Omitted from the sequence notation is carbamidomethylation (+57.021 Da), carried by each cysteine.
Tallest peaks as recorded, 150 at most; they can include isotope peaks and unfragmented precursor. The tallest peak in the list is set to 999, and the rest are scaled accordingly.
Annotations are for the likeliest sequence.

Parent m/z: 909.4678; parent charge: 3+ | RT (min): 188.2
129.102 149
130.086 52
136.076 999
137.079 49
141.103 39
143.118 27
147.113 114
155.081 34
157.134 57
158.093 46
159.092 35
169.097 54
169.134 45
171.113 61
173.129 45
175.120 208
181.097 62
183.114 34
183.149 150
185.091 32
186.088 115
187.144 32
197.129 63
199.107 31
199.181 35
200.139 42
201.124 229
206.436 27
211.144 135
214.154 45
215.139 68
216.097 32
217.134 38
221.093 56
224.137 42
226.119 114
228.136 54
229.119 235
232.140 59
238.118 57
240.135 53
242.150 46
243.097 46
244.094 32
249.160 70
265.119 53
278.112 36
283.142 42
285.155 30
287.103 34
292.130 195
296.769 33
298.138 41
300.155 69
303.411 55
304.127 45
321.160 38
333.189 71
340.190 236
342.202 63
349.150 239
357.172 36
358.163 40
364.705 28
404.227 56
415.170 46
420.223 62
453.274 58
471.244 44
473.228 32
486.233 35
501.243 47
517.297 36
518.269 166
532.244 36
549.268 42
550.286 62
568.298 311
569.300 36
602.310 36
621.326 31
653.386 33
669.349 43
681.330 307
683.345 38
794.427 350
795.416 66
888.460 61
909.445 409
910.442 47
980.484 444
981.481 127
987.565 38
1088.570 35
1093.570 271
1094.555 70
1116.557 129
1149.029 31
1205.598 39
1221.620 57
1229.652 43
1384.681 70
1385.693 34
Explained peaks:
imm(Y)	136.076
y9	980.484
y7	794.427
internal PLEID	568.298
y6	681.330
y10	1093.570
b3	349.150
internal PLE	340.190
internal ID	229.119
internal VT	201.124
y1	175.120
internal YQ	292.130
y5	518.269
internal PL-CO	183.149
internal PL	211.144
b10	1116.557
y9 isotope	981.481
internal GQ	186.088
y3	333.189
y12	1384.681
internal LAD	300.155
internal IDI	342.202
internal TP-H2O	181.097
internal TP-CO	171.113
b8	888.460
y2	232.140
internal PLEI	453.274
y11	1221.620
y4	404.227
b2	221.093
internal QV	228.136
imm(Y) isotope	137.079
y5-NH3	501.243
y1-NH3	158.093
internal QL	242.150
internal VT-CO	173.129
internal QL-CO	214.154
internal LEID	471.244
b11	1229.652
b5	549.268
internal QV-CO	200.139
internal EID	358.163
a3	321.160
y11-H2O²⁺	602.310
b5-NH3	532.244
internal PLEID isotope	569.300
internal YN	278.112
a10	1088.570
y12 isotope	1385.693
internal VT-H2O	183.114
internal TP	199.107
internal GQV	285.155
Ranking:
  YGQVTPLEIDILYQLADLYNATGR (99%)
Modifications: none | Chemical formula: C124H192N30O39 | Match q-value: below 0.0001 | Source protein: EF-hand domain-containing protein (SLC25A12, A0ABI7Z6T5)

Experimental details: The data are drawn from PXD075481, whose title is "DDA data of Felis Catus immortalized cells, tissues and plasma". Sample from Felis catus. The sample: material: brain tissue; health: healthy. Proteins were digested with trypsin. The spectra come from Q Exactive HF, and fragmentation was by HCD.